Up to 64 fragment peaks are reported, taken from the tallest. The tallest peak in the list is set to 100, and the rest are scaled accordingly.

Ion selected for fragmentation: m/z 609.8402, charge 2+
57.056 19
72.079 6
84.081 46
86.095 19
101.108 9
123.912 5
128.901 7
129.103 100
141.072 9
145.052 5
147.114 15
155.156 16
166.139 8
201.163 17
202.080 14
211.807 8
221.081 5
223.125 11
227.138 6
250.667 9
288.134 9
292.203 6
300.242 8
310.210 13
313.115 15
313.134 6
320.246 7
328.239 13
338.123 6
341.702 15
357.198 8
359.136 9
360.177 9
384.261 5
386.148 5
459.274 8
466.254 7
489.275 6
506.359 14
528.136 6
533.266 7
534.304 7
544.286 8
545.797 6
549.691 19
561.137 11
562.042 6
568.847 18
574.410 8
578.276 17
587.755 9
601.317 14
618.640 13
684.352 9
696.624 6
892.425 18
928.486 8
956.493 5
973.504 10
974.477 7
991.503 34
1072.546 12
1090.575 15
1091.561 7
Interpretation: KVVGC(+57.02)AC(+57.02)VVVK (99%)
Modified residues: carbamidomethylation on C5 and carbamidomethylation on C7; Formula: C52H95N15O14S2; Share of listed intensity explained: 41%; Backbone bonds with an ion: 7 of 10; Measured neutral mass: 1217.666 Da; Order not shown by the fragments: A6-V9
Annotated peaks: [(129.103, "y1-H2O"), (84.081, "imm K-NH3"), (991.503, "y9"), (892.425, "y8"), (147.114, "y1"), (1090.575, "y10"), (601.317, "prec-NH3^2"), (310.210, "b3-NH3"), (1072.546, "b10"), (973.504, "b9"), (101.108, "a1"), (544.286, "b5"), (974.477, "y9-NH3"), (72.079, "imm V"), (545.797, "y10^2"), (384.261, "b4")]

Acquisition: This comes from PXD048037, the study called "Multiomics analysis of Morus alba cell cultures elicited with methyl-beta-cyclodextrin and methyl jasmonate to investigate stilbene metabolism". The sample comes from Morus alba. Recorded for this sample: material: suspension culture cells; extract: total protein, phenol extraction, tryptic digest. Cleaved with trypsin. Tandem mass spectra were obtained on 6550 iFunnel Q-TOF LC/MS by means of CID fragmentation.